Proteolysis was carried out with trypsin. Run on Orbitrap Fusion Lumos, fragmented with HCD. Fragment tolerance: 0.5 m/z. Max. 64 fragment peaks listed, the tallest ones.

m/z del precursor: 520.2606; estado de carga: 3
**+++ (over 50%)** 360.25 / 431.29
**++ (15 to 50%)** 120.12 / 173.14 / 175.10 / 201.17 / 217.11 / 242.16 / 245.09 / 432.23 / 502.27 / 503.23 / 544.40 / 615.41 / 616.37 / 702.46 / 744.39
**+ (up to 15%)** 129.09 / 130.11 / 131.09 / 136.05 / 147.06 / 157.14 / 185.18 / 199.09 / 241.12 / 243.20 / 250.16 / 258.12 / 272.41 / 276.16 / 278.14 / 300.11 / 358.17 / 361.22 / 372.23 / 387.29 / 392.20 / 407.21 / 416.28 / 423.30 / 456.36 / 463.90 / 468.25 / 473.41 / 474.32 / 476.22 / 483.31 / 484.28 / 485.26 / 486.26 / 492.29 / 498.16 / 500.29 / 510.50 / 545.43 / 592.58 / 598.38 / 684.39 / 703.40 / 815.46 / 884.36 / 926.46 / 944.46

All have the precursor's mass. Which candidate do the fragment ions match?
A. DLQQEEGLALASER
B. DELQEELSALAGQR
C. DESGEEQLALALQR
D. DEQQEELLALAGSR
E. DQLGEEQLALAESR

B.

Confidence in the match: almost certain, 99%
Annotated peaks:
157.14  y1-H2O
175.10  y1
217.11  a2
245.09  b2
358.17  b3
360.25  y3
361.22  y3 isotope
431.29  y4
432.23  y4 isotope
463.90  b8-H2O 2+ or y9-H2O 2+
468.25  b4-H2O
486.26  b4
544.40  y5
545.43  y5 isotope
598.38  y6-NH3 or b5-NH3
615.41  y6
616.37  y6 isotope
702.46  y7
703.40  y7 isotope
744.39  b6
815.46  y8
944.46  b8